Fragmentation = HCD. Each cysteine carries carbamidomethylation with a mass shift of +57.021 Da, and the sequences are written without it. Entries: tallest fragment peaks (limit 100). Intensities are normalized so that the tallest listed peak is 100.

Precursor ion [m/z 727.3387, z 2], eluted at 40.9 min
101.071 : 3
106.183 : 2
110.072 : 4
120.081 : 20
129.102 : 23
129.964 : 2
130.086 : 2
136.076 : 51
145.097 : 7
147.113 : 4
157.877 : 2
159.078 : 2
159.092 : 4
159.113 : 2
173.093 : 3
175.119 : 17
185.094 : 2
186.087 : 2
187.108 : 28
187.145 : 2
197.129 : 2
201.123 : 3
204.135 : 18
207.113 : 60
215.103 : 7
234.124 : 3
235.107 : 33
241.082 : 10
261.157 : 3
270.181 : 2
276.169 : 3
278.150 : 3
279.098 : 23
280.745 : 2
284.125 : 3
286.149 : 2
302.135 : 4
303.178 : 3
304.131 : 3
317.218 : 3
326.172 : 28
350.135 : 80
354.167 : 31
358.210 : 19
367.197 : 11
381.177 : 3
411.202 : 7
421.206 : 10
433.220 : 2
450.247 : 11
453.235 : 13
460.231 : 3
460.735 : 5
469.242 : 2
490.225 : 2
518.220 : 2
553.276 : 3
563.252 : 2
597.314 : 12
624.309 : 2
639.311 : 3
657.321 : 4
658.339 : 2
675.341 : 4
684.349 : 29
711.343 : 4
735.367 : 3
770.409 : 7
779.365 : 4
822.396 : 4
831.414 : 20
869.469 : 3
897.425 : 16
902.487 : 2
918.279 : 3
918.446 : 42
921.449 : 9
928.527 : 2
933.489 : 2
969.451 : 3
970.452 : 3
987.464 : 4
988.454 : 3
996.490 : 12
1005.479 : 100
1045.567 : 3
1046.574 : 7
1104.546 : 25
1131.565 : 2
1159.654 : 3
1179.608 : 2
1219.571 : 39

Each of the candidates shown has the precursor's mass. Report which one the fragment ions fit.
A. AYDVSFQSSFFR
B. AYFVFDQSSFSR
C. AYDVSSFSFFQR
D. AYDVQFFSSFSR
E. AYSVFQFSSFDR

Select C (AYDVSSFSFFQR).

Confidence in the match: confident, 99%
What each peak is: 175.119 = y1, 303.178 = y2, 450.247 = y3, 597.314 = y4, 684.349 = y5, 831.414 = y6, 918.446 = y7, 1005.479 = y8, 1104.546 = y9, 1219.571 = y10, 235.107 = b2, 350.135 = b3, 286.149 = y2-NH3, 433.220 = y3-NH3, 987.464 = y8-H2O, 988.454 = y8-NH3, 518.220 = b5-H2O, 207.113 = a2, 159.113 = internal-VS-CO, 187.108 = internal-VS, 215.103 = internal-DV, 279.098 = internal-YD, 284.125 = internal-DVS-H2O, 302.135 = internal-DVS, 421.206 = internal-VSSF, 101.071 = immonium Q, 120.081 = immonium F, 136.076 = immonium Y